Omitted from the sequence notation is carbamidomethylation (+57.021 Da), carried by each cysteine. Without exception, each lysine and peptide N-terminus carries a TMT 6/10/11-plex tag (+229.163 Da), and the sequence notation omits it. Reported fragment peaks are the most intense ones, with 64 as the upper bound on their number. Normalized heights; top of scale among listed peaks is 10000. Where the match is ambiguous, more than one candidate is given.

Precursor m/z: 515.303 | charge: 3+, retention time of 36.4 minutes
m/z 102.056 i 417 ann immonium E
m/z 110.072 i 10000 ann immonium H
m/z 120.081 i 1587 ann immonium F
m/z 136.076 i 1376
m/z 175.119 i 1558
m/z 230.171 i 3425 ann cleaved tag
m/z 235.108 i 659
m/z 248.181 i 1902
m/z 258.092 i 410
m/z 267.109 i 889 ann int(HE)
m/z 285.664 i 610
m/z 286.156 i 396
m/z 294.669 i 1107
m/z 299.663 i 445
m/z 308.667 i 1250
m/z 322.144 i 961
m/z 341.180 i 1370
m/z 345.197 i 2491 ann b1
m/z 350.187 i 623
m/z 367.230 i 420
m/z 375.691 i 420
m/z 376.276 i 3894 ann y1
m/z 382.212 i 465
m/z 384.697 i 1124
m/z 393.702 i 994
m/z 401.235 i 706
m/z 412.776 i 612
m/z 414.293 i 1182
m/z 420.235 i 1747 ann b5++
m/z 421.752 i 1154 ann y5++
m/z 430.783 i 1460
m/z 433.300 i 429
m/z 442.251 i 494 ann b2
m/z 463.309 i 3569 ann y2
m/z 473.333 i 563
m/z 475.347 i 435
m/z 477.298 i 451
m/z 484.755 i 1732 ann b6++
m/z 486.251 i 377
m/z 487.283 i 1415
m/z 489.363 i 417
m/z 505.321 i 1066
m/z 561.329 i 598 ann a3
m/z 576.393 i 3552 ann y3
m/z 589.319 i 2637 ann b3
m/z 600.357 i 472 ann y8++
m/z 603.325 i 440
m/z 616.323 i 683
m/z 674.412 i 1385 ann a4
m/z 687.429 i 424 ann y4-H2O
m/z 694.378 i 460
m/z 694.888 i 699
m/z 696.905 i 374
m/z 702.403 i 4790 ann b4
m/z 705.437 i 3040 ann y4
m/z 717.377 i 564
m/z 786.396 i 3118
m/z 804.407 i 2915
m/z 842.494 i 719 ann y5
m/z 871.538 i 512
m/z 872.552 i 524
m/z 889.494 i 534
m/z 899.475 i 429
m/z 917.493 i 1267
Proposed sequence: DPFIHEISK [0.99]
Mods: only the fixed ones
Theoretical neutral mass: 1542.8812 Da
Bond coverage: 8 of 8
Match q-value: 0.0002
Precursor neutral mass: 1542.887 Da
Residues whose order the peaks leave open: none

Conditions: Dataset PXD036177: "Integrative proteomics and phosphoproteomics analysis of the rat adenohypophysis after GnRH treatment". The sample was taken from Rattus norvegicus. Sample conditions: material: adenohypophysis; multiplexed conditions: negative control and GnRH (gonadorelin) treated. Protein cleavage by trypsin. How were the spectra acquired? On Q Exactive HF, using HCD.